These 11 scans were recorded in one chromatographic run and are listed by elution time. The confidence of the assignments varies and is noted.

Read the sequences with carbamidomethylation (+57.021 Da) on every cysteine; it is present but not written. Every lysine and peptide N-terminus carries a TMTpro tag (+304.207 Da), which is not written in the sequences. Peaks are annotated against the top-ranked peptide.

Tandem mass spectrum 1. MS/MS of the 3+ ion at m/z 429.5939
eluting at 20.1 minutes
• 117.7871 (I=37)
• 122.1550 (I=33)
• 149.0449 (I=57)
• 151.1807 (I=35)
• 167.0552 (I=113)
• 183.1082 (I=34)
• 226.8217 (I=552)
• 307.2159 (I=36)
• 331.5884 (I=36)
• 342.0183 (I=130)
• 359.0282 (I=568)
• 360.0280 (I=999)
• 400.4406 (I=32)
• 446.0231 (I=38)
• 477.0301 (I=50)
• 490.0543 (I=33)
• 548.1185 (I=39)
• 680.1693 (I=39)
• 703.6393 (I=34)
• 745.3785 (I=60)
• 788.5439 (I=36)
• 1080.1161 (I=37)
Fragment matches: -
ID: unassigned

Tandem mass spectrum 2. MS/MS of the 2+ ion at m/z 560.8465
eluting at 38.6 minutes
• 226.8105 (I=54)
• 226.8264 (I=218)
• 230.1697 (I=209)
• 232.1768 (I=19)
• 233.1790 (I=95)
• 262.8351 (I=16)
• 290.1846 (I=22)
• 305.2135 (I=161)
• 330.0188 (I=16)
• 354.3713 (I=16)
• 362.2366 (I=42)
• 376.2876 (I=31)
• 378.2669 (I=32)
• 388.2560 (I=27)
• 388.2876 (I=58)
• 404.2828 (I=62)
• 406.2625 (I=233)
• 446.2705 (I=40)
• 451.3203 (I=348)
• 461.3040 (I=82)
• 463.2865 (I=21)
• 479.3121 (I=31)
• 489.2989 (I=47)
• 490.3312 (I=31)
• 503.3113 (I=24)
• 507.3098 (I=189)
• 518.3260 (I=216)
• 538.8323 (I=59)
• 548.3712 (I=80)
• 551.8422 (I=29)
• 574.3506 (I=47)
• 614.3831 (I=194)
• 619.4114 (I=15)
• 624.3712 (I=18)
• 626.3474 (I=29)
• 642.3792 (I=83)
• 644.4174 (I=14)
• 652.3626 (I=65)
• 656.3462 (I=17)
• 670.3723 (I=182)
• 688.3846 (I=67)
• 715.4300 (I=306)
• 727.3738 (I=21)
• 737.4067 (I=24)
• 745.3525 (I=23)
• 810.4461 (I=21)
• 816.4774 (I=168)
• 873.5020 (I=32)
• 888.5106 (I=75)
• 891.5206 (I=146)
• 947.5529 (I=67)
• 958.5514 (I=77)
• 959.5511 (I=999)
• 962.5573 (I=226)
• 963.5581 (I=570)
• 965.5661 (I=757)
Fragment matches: -
ID: no confident match

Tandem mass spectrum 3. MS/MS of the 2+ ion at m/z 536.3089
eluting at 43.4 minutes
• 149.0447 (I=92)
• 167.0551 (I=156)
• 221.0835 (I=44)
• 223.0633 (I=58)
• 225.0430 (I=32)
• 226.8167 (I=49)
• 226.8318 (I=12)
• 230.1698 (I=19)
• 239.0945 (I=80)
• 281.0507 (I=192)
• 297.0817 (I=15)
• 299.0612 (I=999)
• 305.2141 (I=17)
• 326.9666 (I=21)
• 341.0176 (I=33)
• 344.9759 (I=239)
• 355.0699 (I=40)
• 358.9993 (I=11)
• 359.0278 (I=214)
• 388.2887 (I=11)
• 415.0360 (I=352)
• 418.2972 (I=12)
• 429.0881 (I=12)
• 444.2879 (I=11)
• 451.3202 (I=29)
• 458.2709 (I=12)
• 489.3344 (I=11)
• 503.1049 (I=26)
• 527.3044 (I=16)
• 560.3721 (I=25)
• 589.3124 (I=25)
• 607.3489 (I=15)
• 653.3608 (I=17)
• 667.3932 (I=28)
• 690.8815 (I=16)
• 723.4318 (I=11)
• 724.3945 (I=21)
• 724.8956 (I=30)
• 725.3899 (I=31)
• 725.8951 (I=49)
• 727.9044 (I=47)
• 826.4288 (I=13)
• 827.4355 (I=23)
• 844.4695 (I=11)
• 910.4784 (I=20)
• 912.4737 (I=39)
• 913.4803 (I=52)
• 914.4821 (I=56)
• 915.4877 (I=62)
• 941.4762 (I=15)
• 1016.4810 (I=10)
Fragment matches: -
ID: unidentified

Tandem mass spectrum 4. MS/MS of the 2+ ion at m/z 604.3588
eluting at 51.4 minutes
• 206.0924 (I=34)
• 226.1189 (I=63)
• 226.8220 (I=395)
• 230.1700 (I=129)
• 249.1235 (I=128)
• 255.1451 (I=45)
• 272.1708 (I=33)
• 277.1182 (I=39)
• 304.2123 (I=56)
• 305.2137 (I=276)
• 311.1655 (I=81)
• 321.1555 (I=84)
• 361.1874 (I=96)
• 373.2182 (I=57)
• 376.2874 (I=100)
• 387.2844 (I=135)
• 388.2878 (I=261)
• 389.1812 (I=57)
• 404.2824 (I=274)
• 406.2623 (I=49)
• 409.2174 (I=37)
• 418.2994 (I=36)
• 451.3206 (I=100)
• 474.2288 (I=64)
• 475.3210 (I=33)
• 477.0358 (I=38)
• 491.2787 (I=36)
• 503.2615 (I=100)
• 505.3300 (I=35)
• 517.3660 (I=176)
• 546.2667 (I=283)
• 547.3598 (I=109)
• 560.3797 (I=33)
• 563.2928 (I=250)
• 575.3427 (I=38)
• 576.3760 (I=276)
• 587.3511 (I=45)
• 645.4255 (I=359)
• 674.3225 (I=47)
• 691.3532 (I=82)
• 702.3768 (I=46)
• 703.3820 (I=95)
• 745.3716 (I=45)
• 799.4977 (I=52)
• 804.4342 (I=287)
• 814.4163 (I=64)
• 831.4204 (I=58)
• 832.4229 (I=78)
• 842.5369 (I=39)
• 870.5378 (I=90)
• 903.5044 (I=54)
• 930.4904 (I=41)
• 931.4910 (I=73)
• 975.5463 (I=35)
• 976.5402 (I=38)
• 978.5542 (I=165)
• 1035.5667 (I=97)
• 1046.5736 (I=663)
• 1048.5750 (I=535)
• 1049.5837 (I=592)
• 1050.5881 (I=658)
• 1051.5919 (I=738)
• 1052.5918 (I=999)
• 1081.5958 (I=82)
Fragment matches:
y3 +AYR	409.2174
y5 +PG	563.2928
y6 +Q	691.3532
y7 +L	804.4342
b1 +V	404.2824
b2 +L	517.3660
b3 +Q	645.4255
b5 +PG	799.4977
b6 +A	870.5378
y2-NH3	321.1555
y5-NH3	546.2667
y6-NH3	674.3225
a1	376.2874
a6	842.5369
int(PGA)	226.1189
int(PGAY)	389.1812
cleaved tag	305.2137
ID: VLQPGAYR
Probability: 80%
Close rivals: n/a

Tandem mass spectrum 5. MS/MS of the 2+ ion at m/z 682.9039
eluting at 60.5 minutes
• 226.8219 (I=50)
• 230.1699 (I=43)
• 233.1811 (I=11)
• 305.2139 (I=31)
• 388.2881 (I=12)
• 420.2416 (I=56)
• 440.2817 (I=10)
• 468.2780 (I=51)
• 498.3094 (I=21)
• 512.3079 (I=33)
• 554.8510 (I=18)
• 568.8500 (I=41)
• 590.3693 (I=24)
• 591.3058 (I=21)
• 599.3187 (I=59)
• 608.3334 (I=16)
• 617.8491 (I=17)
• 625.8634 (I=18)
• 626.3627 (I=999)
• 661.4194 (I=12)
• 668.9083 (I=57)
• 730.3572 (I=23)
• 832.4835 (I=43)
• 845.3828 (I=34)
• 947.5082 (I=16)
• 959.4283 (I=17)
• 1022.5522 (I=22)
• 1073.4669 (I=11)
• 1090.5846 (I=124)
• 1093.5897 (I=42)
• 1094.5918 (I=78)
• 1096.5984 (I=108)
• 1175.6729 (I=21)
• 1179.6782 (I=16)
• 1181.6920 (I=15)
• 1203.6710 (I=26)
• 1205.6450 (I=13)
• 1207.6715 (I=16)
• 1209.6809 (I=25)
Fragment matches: -
ID: unidentified

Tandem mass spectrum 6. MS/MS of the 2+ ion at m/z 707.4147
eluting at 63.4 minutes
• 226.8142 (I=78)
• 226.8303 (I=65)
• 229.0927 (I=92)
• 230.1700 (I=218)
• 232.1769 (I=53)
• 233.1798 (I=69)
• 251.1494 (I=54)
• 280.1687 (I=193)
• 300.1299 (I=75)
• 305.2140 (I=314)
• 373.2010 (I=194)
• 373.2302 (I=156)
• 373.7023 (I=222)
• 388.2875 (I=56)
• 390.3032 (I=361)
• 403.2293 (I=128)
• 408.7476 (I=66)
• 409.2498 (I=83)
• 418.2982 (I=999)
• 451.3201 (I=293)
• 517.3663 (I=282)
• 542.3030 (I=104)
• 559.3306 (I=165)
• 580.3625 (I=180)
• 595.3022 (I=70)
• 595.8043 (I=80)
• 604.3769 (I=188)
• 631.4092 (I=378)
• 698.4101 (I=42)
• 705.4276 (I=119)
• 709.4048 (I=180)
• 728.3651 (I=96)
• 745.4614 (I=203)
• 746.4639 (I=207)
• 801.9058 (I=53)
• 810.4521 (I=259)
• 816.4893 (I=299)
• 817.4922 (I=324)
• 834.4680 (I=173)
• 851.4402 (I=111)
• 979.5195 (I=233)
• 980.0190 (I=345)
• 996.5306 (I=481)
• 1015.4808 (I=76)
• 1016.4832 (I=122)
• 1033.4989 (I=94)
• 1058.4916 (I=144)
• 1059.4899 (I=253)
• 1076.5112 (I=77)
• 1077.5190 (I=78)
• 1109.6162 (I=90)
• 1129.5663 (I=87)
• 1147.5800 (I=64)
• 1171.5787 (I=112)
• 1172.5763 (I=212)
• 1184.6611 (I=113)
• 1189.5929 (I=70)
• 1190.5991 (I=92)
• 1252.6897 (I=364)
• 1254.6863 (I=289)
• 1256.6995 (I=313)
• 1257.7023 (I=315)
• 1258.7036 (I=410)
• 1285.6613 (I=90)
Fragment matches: -
ID: unidentified

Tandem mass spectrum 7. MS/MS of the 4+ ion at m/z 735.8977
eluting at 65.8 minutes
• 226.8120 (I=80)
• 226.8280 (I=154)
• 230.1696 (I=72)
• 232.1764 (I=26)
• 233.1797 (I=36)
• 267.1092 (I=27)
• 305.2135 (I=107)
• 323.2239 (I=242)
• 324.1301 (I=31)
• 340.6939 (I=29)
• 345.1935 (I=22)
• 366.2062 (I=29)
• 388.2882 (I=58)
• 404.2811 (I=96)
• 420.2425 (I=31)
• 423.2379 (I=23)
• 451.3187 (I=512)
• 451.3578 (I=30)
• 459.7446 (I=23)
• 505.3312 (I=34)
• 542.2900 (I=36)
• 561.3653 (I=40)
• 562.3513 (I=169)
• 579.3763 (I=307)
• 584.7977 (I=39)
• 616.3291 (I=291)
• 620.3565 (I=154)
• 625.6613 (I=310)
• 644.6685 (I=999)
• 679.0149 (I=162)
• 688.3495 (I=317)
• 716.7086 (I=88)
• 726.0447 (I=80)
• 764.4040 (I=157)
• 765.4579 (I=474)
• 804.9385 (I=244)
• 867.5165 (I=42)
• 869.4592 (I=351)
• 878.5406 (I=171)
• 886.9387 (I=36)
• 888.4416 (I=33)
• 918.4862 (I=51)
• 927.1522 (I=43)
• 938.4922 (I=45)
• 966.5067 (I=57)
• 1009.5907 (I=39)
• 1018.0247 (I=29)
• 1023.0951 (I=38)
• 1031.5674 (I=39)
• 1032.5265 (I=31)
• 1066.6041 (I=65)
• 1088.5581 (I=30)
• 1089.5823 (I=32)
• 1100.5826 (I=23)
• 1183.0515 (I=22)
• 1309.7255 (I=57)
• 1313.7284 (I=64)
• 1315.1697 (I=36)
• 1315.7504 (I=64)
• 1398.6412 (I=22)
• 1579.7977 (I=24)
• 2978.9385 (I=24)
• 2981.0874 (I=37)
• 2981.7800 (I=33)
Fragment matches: -
ID: no peptide assigned

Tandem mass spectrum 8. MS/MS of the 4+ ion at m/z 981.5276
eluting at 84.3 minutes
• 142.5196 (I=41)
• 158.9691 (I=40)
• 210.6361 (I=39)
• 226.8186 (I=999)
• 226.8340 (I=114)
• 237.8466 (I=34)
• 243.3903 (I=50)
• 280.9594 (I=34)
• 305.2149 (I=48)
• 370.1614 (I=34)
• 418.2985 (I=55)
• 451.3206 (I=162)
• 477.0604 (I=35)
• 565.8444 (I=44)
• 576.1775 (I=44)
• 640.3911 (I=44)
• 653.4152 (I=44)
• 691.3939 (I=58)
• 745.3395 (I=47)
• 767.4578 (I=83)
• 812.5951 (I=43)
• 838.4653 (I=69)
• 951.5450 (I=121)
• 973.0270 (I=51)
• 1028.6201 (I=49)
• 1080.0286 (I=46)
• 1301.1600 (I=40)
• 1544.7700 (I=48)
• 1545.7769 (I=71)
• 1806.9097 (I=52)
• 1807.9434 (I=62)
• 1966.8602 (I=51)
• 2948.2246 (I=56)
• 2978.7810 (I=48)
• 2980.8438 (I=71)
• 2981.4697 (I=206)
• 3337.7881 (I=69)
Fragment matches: -
ID: not identified

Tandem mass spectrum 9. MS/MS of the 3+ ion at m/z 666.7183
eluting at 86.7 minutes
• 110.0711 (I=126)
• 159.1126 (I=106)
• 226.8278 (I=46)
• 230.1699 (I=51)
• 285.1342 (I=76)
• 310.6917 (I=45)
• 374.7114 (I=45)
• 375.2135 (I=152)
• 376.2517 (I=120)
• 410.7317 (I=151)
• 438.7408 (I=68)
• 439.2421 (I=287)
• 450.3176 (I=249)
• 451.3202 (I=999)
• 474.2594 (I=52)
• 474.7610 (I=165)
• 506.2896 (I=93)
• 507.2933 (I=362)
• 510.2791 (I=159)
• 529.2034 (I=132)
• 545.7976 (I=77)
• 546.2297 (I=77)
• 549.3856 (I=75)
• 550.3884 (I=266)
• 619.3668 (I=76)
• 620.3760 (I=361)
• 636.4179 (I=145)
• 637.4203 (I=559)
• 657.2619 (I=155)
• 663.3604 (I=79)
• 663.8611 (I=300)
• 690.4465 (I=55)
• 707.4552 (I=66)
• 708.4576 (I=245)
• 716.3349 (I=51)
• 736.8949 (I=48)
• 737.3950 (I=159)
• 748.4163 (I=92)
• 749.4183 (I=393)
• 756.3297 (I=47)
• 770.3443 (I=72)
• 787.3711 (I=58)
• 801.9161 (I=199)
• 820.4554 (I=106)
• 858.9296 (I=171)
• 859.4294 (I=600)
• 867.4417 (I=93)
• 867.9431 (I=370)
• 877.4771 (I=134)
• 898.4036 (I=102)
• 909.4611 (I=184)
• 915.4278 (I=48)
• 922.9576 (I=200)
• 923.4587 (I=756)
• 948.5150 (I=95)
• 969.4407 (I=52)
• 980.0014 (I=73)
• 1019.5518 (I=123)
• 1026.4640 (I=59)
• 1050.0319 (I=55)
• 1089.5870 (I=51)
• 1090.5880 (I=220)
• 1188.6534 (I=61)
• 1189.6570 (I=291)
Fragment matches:
y1 +K	451.3202
y2 +V	550.3884
b1 +A	376.2517
b2 +M	507.2933
b3 +L	620.3760
ID: AMLGGSTQQNRVK
Probability: 65%
Close rivals: n/a
Likely also present: AMIEAGAAAVHFEDQLASVK (4+, m/z 667.37): y3 637.4203, y4 708.4576, b4 749.4183, b5 820.4554, b6 877.4771, b7 948.5150, b8 1019.5518, b9 1090.5880, b10 1189.6570

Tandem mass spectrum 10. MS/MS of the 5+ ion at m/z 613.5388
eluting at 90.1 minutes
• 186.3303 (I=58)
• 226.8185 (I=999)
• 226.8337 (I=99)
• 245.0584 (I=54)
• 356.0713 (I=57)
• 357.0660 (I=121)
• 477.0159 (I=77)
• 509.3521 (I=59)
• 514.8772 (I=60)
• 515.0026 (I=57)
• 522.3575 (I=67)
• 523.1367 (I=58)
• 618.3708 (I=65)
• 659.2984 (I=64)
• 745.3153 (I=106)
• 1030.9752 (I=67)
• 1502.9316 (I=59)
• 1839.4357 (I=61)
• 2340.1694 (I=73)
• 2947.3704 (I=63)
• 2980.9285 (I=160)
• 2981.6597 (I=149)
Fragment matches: -
ID: none found

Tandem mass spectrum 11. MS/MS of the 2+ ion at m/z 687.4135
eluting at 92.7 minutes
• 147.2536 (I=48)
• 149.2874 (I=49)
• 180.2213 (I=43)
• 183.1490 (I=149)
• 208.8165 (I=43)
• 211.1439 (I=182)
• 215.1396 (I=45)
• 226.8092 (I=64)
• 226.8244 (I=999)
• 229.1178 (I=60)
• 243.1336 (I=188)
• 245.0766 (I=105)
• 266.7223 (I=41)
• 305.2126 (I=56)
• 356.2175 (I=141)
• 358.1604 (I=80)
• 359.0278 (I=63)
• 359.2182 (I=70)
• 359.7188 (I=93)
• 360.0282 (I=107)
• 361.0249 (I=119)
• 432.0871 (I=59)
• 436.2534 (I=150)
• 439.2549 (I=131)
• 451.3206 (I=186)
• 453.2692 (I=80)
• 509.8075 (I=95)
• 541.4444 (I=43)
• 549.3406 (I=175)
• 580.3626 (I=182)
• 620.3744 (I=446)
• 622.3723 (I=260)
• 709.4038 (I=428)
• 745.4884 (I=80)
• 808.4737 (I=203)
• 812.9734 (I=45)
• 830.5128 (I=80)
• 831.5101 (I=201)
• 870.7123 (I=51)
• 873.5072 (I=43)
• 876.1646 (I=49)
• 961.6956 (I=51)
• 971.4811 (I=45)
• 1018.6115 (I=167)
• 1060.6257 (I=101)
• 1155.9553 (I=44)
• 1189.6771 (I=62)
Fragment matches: -
ID: unknown

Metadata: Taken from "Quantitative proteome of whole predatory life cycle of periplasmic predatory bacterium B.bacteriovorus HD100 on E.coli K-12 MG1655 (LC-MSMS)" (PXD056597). In terms of species, the sample is from Bdellovibrio bacteriovorus HD100. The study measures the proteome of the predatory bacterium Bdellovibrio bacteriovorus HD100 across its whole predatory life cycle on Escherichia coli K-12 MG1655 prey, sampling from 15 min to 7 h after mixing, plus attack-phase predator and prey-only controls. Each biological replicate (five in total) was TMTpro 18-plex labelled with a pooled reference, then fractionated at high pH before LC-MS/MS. Sample conditions: strain: HD100 and K-12 MG1655; material: cell pellet; genotype: wild type; medium: Ca/HEPES buffer. Enzymatic digestion was performed using trypsin. Source instrument: Orbitrap Fusion Lumos.